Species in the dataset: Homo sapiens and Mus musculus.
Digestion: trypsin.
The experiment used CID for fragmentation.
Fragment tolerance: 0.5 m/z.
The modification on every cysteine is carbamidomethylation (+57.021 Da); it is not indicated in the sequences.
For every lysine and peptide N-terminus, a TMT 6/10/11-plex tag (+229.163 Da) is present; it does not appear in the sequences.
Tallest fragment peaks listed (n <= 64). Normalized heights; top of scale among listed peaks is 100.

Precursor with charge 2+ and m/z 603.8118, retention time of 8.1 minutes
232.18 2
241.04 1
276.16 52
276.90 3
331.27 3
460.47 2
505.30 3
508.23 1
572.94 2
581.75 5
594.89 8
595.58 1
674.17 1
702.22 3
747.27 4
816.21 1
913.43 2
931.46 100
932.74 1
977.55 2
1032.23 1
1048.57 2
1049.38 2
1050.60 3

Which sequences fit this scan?
TEIENDTR
Match probability: 0.99

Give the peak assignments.
b6: 931.46
y2: 276.16
precursor-H2O(2+): 594.89
y6: 747.27
b4: 702.22
y4: 505.30
b1: 331.27
b6-H2O: 913.43